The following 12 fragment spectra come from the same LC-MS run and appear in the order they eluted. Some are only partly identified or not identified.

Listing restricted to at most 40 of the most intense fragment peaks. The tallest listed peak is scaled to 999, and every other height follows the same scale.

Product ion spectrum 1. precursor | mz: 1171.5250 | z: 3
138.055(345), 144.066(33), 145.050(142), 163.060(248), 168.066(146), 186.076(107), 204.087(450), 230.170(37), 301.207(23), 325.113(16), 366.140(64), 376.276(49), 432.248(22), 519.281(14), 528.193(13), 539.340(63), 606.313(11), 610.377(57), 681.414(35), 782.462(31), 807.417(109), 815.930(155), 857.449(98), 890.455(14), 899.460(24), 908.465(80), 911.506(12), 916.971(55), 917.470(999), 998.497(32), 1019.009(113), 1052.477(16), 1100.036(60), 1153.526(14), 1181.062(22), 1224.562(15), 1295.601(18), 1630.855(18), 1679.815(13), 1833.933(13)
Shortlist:
- [TMT6plex]-AMSSNETAAYK[TMT6plex], glycosylated (about 1882 Da of glycan, composition uncertain) - 90%
Marked peaks: 138.055 = HexNAc fragment | 144.066 = HexNAc fragment | 168.066 = HexNAc-2H2O | 186.076 = HexNAc-H2O | 204.087 = HexNAc | 230.170 = intact tag | 301.207 = b1 | 366.140 = HexHexNAc | 376.276 = y1 | 432.248 = b2 | 519.281 = b3 | 528.193 = Hex2HexNAc | 539.340 = y2 | 606.313 = b4 | 610.377 = y3 | 681.414 = y4 | 782.462 = y5 | 815.930 = Y0^2+ | 911.506 = y6 | 917.470 = Y1^2+ | 1019.009 = Y2^2+ | 1100.036 = Y3^2+ | 1181.062 = Y4^2+ | 1630.855 = Y0 | 1833.933 = Y1

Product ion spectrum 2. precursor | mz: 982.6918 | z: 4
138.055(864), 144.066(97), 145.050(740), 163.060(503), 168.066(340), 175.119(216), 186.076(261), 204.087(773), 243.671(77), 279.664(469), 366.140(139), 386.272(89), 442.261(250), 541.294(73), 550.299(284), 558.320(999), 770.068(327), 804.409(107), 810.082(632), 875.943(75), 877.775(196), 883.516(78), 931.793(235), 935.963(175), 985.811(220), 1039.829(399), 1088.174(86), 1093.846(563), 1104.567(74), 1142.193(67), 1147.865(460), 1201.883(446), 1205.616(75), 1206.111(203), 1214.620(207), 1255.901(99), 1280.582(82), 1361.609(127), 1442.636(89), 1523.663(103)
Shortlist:
- [TMT6plex]-RGDPELN[Glycan:HexNAc2Hex8]DTDRIYYLR - 90%
Marked peaks: 138.055 = HexNAc fragment | 144.066 = HexNAc fragment | 168.066 = HexNAc-2H2O | 175.119 = y1 | 186.076 = HexNAc-H2O | 204.087 = HexNAc | 279.664 = b3^2+ | 366.140 = HexHexNAc | 386.272 = b1 | 442.261 = y6^2+ | 541.294 = b3-NH3 | 550.299 = y8^2+ | 558.320 = b3 | 810.082 = Y1^3+ | 877.775 = Y2^3+ | 883.516 = y6 | 931.793 = Y3^3+ | 985.811 = Y4^3+ | 1039.829 = Y5^3+ | 1214.620 = y9

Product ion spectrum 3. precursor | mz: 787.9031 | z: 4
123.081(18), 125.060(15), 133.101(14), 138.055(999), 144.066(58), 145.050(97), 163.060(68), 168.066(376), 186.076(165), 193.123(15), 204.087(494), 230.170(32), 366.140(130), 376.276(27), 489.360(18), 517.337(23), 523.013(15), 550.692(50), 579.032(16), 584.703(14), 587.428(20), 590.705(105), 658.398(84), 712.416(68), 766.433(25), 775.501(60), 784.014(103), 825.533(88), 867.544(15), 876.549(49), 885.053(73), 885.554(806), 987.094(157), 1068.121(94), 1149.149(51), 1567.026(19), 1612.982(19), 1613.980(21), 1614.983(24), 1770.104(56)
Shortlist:
- [TMT6plex]-K[TMT6plex]LN[Glycan:HexNAc3Hex6]YTLK[TMT6plex] - 90%
Marked peaks: 138.055 = HexNAc fragment | 144.066 = HexNAc fragment | 168.066 = HexNAc-2H2O | 186.076 = HexNAc-H2O | 204.087 = HexNAc | 230.170 = intact tag | 366.140 = HexHexNAc | 376.276 = y1 | 489.360 = y2 | 523.013 = Y0^3+ | 587.428 = b1 | 590.705 = Y1^3+ | 658.398 = Y2^3+ | 712.416 = Y3^3+ | 766.433 = Y4^3+ | 784.014 = Y0^2+ | 885.554 = Y1^2+ | 987.094 = Y2^2+ | 1068.121 = Y3^2+ | 1149.149 = Y4^2+ | 1567.026 = Y0 | 1770.104 = Y1

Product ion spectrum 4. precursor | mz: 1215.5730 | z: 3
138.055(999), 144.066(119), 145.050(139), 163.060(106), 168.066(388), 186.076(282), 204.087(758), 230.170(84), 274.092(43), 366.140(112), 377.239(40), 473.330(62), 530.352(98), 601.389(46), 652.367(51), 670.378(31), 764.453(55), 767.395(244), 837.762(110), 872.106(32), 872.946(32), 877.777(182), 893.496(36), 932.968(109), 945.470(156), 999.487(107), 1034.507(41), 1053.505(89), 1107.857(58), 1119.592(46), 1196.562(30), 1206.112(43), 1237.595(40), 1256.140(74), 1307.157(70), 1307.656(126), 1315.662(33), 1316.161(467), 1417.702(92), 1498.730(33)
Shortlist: no peptide assigned

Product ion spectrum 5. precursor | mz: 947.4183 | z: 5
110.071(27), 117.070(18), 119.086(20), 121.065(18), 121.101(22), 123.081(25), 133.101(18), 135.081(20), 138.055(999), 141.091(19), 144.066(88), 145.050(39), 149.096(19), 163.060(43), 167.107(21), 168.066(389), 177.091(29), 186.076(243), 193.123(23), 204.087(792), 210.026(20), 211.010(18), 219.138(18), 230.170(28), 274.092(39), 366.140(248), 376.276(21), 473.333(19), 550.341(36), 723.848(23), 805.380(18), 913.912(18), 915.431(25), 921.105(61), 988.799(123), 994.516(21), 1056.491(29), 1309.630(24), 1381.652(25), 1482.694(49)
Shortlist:
- [TMT6plex]-DYVSINLC[Carbamidomethyl]DHYGC[Carbamidomethyl]VGNDSSK[TMT6plex], glycosylated (about 1972 Da of glycan, composition uncertain) - 90%
Marked peaks: 110.071 = imm. H | 138.055 = HexNAc fragment | 144.066 = HexNAc fragment | 168.066 = HexNAc-2H2O | 186.076 = HexNAc-H2O | 204.087 = HexNAc | 230.170 = intact tag | 366.140 = HexHexNAc | 376.276 = y1 | 550.341 = y3 | 723.848 = b10^2+ | 805.380 = b11^2+ | 913.912 = b13^2+ | 921.105 = Y0^3+ | 988.799 = Y1^3+ | 1056.491 = Y2^3+ | 1309.630 = b9 | 1482.694 = Y1^2+

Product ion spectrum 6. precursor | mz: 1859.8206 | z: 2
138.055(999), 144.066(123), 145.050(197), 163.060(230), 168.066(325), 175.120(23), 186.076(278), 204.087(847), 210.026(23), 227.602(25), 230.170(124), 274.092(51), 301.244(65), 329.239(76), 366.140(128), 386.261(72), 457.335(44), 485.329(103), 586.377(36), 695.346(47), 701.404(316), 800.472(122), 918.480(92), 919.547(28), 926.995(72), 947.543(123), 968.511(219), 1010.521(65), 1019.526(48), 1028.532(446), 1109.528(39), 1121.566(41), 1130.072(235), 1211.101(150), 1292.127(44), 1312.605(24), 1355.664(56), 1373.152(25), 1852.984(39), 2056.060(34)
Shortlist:
- [TMT6plex]-VGVTDVFPNGTQFSR with an N-glycan of about 1865 Da, composition not settled, taking the precursor as the M+1 isotope peak - 90%
Marked peaks: 138.055 = HexNAc fragment | 144.066 = HexNAc fragment | 168.066 = HexNAc-2H2O | 175.120 = y1 | 186.076 = HexNAc-H2O | 204.087 = HexNAc | 230.170 = intact tag | 301.244 = a1 | 329.239 = b1 | 366.140 = HexHexNAc | 386.261 = b2 | 457.335 = a3 | 485.329 = b3 | 586.377 = b4 | 695.346 = y6 | 701.404 = b5 | 800.472 = b6 | 919.547 = a7 | 926.995 = Y0^2+ | 947.543 = b7 | 1028.532 = Y1^2+ | 1130.072 = Y2^2+ | 1211.101 = Y3^2+ | 1292.127 = Y4^2+ | 1373.152 = Y5^2+ | 1852.984 = Y0 | 2056.060 = Y1

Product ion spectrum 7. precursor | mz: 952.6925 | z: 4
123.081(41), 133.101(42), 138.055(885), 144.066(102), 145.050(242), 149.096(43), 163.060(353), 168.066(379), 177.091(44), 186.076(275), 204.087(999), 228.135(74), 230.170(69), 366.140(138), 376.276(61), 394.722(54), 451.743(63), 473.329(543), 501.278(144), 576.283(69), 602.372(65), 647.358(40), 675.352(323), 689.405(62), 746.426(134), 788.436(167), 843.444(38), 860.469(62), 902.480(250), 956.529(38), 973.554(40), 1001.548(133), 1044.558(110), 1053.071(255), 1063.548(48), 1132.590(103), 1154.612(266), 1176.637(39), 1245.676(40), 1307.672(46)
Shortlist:
- [TMT6plex]-DSSGVINVMLNGSEPK[TMT6plex], glycosylated (about 1703 Da of glycan, composition uncertain) - 90%
Marked peaks: 138.055 = HexNAc fragment | 144.066 = HexNAc fragment | 168.066 = HexNAc-2H2O | 186.076 = HexNAc-H2O | 204.087 = HexNAc | 228.135 = internal-IN | 230.170 = intact tag | 366.140 = HexHexNAc | 376.276 = y1 | 473.329 = y2 | 576.283 = b4 | 602.372 = y3 | 647.358 = a5 | 675.352 = b5 | 689.405 = y4 | 746.426 = y5 | 788.436 = b6 | 843.444 = y6-NH3 | 860.469 = y6 | 902.480 = b7 | 956.529 = y7-NH3 | 973.554 = y7 | 1001.548 = b8 | 1053.071 = Y0^2+ | 1132.590 = b9 | 1154.612 = Y1^2+ | 1245.676 = b10

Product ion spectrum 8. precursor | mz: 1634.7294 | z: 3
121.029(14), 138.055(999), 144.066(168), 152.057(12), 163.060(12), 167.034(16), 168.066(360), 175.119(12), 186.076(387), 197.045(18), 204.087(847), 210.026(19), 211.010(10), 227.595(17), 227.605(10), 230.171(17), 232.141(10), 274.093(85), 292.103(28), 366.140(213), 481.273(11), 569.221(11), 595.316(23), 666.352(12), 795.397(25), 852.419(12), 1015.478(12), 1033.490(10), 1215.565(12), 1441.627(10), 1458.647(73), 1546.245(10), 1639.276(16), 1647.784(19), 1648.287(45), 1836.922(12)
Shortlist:
- [TMT6plex]-NHNAEGYAEQDPAFWGADSLLVNTSR, glycosylated (about 1810 Da of glycan, composition uncertain), taking the precursor as the M+1 isotope peak - 90%
Marked peaks: 138.055 = HexNAc fragment | 144.066 = HexNAc fragment | 168.066 = HexNAc-2H2O | 175.119 = y1 | 186.076 = HexNAc-H2O | 204.087 = HexNAc | 230.171 = intact tag | 366.140 = HexHexNAc | 481.273 = b2 | 595.316 = b3 | 666.352 = b4 | 795.397 = b5 | 852.419 = b6 | 1015.478 = b7 | 1215.565 = b9 | 1441.627 = b11-NH3 | 1458.647 = b11 | 1546.245 = Y0^2+ | 1647.784 = Y1^2+ | 1648.287 = Y1^2+ isotope

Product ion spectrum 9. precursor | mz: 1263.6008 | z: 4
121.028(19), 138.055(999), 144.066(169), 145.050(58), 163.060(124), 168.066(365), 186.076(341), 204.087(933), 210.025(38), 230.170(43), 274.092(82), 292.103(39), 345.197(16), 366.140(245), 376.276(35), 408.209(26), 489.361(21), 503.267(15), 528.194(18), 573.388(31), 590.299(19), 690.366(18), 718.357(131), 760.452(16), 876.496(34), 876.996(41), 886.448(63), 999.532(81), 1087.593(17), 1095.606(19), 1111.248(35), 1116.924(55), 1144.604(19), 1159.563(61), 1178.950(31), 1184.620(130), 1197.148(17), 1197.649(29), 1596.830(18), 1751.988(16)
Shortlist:
- [TMT6plex]-DGTSQPAIC[Carbamidomethyl]PQNVTMNMEGLK[TMT6plex]ELK[TMT6plex] with an N-glycan of about 1703 Da, composition not settled - 90%
Marked peaks: 138.055 = HexNAc fragment | 144.066 = HexNAc fragment | 168.066 = HexNAc-2H2O | 186.076 = HexNAc-H2O | 204.087 = HexNAc | 230.170 = intact tag | 345.197 = b1 | 366.140 = HexHexNAc | 376.276 = y1 | 489.361 = y2 | 503.267 = b3 | 528.194 = Hex2HexNAc | 573.388 = y6^2+ | 590.299 = b4 | 690.366 = a5 | 718.357 = b5 | 760.452 = y9^2+ | 876.496 = y11^2+ | 876.996 = y11^2+ isotope | 886.448 = b7 | 999.532 = b8 | 1095.606 = y15^2+ | 1116.924 = Y0^3+ | 1159.563 = b9 | 1184.620 = Y1^3+ | 1751.988 = y11

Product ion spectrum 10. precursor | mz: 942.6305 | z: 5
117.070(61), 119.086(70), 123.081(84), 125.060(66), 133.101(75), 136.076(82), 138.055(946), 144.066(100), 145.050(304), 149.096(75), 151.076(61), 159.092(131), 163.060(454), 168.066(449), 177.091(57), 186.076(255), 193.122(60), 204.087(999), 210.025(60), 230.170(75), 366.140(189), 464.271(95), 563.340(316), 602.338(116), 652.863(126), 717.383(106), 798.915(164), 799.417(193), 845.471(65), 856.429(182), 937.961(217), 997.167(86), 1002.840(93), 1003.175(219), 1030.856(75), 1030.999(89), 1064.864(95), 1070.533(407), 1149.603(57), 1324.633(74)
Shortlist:
- [TMT6plex]-AYVPNATWYDYETGEELGWRK[TMT6plex], glycosylated (about 1703 Da of glycan, composition uncertain) - 90%
Marked peaks: 136.076 = imm. Y | 138.055 = HexNAc fragment | 144.066 = HexNAc fragment | 159.092 = imm. W | 168.066 = HexNAc-2H2O | 186.076 = HexNAc-H2O | 204.087 = HexNAc | 230.170 = intact tag | 366.140 = HexHexNAc | 464.271 = b2 | 563.340 = b3 | 602.338 = y8^2+ | 652.863 = y9^2+ | 717.383 = y10^2+ | 798.915 = y11^2+ | 799.417 = y11^2+ isotope | 845.471 = b6 | 856.429 = y12^2+ | 937.961 = y13^2+ | 1002.840 = Y0^3+ | 1003.175 = Y0^3+ isotope | 1030.999 = y14^2+ | 1070.533 = Y1^3+

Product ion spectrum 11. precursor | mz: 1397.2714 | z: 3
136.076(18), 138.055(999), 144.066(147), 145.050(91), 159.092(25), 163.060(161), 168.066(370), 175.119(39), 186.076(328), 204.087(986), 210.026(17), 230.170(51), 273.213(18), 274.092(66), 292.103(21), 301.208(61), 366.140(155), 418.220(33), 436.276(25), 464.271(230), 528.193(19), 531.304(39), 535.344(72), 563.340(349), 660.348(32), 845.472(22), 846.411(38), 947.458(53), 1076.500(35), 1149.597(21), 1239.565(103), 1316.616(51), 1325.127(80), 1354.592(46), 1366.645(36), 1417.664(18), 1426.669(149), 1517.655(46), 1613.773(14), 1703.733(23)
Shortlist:
- [TMT6plex]-AYVPNATWYDYETGEELGWR with an N-glycan of about 1541 Da, composition not settled - 90%
Marked peaks: 136.076 = imm. Y | 138.055 = HexNAc fragment | 144.066 = HexNAc fragment | 159.092 = imm. W | 168.066 = HexNAc-2H2O | 175.119 = y1 | 186.076 = HexNAc-H2O | 204.087 = HexNAc | 230.170 = intact tag | 273.213 = a1 | 301.208 = b1 | 366.140 = HexHexNAc | 418.220 = y3 | 436.276 = a2 | 464.271 = b2 | 528.193 = Hex2HexNAc | 531.304 = y4 | 535.344 = a3 | 563.340 = b3 | 660.348 = y5 | 845.472 = b6 | 846.411 = y7 | 947.458 = y8 | 1076.500 = y9 | 1239.565 = y10 | 1325.127 = Y0^2+ | 1354.592 = y11 | 1426.669 = Y1^2+ | 1517.655 = y12 | 1703.733 = y13

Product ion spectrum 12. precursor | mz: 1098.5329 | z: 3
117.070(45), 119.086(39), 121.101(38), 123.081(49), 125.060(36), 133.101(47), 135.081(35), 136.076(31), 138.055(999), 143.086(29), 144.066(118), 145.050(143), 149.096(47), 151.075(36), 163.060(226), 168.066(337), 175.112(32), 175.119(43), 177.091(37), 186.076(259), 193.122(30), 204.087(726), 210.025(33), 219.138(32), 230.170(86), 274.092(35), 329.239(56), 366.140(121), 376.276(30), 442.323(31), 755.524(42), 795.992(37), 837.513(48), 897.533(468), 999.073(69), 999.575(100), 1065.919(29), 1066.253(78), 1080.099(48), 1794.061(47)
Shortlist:
- [TMT6plex]-VITVLVANYTLR plus an N-glycan near 1703 Da; its composition is open - 90%
Marked peaks: 136.076 = imm. Y | 138.055 = HexNAc fragment | 144.066 = HexNAc fragment | 168.066 = HexNAc-2H2O | 175.119 = y1 | 186.076 = HexNAc-H2O | 204.087 = HexNAc | 230.170 = intact tag | 329.239 = b1 | 366.140 = HexHexNAc | 442.323 = b2 | 755.524 = b5 | 795.992 = Y0^2+ | 897.533 = Y1^2+ | 999.073 = Y2^2+ | 999.575 = Y2^2+ isotope | 1080.099 = Y3^2+ | 1794.061 = Y1

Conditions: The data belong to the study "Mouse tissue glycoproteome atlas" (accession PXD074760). The sample is from Mus musculus. This study builds a tissue-resolved N-glycoproteome and proteome atlas of adult male and female C57BL/6N mice across 19 tissues to find sex-linked glycosylation differences. For each tissue, digests from five male and five female mice plus a pooled reference were TMT11plex-labelled, then analysed as HILIC-enriched glycopeptide and unenriched peptide fractions. Experimental condition: strain: C57BL/6N; material: small intestine; extract: glycopeptide enriched (ZIC-HILIC); sex: 5 male and 5 female mice plus pooled reference in one TMT set. Proteolysis was carried out with trypsin. The instrument in this experiment was Orbitrap Exploris 240; ions were fragmented by HCD.